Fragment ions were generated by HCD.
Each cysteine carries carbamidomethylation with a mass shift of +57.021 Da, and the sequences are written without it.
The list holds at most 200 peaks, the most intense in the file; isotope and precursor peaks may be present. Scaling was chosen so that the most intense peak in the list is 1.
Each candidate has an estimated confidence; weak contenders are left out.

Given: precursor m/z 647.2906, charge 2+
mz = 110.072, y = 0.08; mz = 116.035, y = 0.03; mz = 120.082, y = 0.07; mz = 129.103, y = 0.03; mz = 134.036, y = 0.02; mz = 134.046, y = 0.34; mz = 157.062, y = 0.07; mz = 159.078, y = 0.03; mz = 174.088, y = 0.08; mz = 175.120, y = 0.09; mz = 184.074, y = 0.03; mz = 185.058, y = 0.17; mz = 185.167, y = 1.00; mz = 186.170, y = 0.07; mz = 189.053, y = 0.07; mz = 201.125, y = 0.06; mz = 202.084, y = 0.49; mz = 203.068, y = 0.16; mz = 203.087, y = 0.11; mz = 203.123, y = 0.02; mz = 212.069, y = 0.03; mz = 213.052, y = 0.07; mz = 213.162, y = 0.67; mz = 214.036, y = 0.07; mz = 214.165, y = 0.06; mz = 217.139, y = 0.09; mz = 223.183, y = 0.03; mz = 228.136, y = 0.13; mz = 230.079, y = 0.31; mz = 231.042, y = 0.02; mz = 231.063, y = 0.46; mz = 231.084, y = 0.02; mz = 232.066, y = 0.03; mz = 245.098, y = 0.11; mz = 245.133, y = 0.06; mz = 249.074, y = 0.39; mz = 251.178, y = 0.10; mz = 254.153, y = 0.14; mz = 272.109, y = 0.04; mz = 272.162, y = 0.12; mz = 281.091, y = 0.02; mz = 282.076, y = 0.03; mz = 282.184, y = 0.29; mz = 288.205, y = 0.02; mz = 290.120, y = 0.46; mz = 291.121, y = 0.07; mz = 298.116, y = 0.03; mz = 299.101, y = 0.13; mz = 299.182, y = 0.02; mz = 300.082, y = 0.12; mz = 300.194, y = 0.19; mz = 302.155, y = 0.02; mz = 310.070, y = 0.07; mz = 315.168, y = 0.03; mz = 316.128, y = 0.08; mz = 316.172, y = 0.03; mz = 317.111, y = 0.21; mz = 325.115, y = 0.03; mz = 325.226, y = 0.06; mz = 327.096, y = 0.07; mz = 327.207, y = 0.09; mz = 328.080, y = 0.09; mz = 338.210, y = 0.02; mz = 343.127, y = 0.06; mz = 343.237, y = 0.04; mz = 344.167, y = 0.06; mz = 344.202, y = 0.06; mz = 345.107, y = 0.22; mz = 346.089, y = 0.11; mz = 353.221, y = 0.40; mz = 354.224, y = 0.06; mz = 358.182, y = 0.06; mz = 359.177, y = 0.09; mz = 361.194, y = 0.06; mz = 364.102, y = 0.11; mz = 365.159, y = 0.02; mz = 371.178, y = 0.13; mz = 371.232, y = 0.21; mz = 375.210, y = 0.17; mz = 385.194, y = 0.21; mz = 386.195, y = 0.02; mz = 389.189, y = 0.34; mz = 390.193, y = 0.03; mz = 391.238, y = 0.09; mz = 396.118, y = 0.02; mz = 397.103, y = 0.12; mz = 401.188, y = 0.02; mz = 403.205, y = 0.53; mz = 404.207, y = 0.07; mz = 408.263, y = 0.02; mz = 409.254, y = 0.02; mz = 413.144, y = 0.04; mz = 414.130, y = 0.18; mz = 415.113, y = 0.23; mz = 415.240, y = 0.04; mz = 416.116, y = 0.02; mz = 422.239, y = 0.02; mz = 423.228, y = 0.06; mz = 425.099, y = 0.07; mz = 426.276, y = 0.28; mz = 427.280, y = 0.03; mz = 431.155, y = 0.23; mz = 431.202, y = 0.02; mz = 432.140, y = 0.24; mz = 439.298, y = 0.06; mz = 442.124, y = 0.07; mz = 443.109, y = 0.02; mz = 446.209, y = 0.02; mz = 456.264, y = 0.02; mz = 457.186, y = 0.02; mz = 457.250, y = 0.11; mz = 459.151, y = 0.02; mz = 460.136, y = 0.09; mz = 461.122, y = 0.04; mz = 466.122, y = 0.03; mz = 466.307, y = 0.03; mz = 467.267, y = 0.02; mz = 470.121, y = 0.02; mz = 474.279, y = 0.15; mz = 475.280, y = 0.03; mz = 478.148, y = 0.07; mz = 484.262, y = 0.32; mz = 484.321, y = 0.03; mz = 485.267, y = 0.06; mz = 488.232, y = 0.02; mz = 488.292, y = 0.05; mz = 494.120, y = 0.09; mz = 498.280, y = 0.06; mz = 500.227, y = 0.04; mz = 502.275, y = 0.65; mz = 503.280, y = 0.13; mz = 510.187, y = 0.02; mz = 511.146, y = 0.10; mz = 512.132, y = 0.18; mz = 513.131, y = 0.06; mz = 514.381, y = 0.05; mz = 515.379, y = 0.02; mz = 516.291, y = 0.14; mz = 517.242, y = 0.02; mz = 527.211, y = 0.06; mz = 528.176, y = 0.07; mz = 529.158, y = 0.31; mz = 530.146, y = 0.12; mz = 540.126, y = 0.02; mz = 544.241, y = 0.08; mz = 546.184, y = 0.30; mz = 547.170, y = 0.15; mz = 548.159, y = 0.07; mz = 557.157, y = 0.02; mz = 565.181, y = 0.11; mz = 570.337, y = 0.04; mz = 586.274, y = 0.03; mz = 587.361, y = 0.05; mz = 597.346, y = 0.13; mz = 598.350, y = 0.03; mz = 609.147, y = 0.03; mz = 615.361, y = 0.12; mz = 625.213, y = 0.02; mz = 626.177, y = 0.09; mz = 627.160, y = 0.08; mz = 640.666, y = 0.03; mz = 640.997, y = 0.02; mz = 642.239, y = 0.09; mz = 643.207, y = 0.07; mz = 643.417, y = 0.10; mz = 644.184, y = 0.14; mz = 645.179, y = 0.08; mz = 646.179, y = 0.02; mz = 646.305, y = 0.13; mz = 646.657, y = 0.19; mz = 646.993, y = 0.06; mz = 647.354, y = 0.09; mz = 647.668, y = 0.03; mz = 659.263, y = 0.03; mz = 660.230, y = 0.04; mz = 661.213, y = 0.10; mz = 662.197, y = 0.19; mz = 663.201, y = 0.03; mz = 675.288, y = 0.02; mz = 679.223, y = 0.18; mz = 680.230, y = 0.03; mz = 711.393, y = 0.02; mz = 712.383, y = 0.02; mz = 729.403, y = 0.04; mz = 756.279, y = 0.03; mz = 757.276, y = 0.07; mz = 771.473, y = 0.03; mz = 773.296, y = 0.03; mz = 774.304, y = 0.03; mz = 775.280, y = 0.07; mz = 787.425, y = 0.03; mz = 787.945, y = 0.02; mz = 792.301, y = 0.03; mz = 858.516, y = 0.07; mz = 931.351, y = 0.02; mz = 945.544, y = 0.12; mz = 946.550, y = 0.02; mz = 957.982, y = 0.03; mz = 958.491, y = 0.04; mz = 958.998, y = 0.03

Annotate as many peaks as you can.
134.046 y1, 249.074 y2, 364.102 y3, 478.148 y4, 565.181 y5, 679.223 y6, 792.301 y7, 213.162 b2, 300.194 b3, 371.232 b4, 502.275 b5, 615.361 b6, 729.403 b7, 116.035 y1-H2O, 231.063 y2-H2O, 346.089 y3-H2O, 460.136 y4-H2O, 461.122 y4-NH3, 547.170 y5-H2O, 661.213 y6-H2O, 662.197 y6-NH3, 774.304 y7-H2O, 775.280 y7-NH3, 282.184 b3-H2O, 353.221 b4-H2O, 484.262 b5-H2O, 597.346 b6-H2O, 711.393 b7-H2O, 712.383 b7-NH3, 185.167 a2, 343.237 a4, 474.279 a5, 587.361 a6, 254.153 int. LSA-H2O, 272.109 int. SAM-H2O, 272.162 int. LSA, 290.120 int. SAM, 298.116 int. NSN-H2O, 299.101 int. SND-H2O, 315.168 int. INS, 316.128 int. NSN, 316.172 int. AMI, 317.111 int. SND, 345.107 int. NDD, 359.177 int. MIN, 403.205 int. LSAM, 431.155 int. NSND, 432.140 int. SNDD, 446.209 int. MINS, 186.170 a2 M+1, 214.165 b2 M+1, 232.066 y2-H2O M+1, 291.121 int. SAM M+1, 354.224 b4-H2O M+1, 404.207 int. LSAM M+1, 475.280 a5 M+1, 485.267 b5-H2O M+1, 503.280 b5 M+1, 598.350 b6-H2O M+1, 663.201 y6-NH3 M+1, 680.230 y6 M+1

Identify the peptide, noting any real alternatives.
- VLSAMINSNDDN(deam), 0.95

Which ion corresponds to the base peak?
mz=185.167; ion=a2; description=the first 2 residues (VL), charge 1+, minus CO

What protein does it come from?
Protein-glutamine gamma-glutamyltransferase E (TGM3, Q08188), residues 219 to 230.

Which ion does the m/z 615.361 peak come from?
Peak m/z 615.361 -> b6: the first 6 residues (VLSAMI), charge 1+.